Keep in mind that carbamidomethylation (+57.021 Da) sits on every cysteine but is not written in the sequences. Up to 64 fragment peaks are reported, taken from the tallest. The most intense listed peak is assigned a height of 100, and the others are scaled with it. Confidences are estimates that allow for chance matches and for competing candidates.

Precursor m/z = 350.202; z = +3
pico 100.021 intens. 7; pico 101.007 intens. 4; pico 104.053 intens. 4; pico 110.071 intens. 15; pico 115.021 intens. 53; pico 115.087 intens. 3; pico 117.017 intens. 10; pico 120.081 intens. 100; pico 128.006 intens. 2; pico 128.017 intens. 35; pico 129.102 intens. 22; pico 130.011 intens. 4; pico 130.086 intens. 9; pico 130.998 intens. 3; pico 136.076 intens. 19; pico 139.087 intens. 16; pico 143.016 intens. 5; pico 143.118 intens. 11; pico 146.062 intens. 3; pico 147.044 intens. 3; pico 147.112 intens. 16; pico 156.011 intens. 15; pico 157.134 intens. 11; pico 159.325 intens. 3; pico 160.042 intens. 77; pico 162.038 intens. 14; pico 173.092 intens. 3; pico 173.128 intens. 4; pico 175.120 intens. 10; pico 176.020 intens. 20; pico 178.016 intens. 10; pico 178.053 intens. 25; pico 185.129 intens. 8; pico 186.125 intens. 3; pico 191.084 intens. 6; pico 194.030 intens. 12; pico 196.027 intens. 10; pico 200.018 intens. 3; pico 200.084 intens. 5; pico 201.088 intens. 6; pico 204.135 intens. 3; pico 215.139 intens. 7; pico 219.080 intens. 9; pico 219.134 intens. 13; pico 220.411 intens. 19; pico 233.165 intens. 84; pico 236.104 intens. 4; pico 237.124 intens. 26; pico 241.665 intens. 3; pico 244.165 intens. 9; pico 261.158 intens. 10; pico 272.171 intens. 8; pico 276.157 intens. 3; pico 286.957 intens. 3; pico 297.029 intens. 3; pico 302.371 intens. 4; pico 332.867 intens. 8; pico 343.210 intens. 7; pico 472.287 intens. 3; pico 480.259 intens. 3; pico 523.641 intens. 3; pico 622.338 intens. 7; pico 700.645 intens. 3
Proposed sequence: LEALAAHAPR
Chance of being right: 90%
Calculated monoisotopic mass: 1047.5825 Da; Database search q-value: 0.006; Measured neutral mass: 1047.584 Da
Assignments: [(175.120, "y1"), (272.171, "y2"), (343.210, "y3"), (480.259, "y4"), (276.157, "y5++"), (622.338, "y6"), (215.139, "a2"), (110.071, "Imm-H")]

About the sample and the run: Digestion: trypsin. Instrument: Orbitrap Fusion. Fragment m/z values are singly charged equivalents where a charge could be assigned, and as recorded otherwise.